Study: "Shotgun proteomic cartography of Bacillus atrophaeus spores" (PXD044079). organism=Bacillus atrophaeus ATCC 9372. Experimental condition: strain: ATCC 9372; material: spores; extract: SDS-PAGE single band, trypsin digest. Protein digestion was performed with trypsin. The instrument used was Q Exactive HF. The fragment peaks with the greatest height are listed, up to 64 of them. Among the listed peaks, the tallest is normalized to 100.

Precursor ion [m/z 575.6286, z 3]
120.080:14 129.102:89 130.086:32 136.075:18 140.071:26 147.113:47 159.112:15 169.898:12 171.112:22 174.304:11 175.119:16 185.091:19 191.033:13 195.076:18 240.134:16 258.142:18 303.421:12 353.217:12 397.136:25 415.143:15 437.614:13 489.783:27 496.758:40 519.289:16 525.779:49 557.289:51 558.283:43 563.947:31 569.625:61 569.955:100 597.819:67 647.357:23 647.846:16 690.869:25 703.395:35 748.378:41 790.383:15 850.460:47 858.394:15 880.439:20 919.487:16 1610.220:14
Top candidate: QTDSVSEKFKEGLEK
Confidence: 99%
PTMs: none
Molecular formula: C74H121N19O28
Intensity explained: 59%
Bond coverage: 8 of 14
From protein: Signal recognition particle receptor FtsY (ftsY, A0ABM5LWI3)
Protein positions: 14-28
Taxon: Bacillus atrophaeus
Interpreted peaks: imm F (120.080), y1-H2O (129.102), y1-NH3 (130.086), y1 (147.113), int GL (171.112), y2-H2O (258.142), b4-NH3 (415.143), y8++ (489.783), y5-H2O (557.289), parent-H2O+++ (569.625), parent-NH3+++ (569.955), y10++ (597.819), y11++ (647.357), y12++ (690.869), y6 (703.395), y13++ (748.378), y7 (850.460)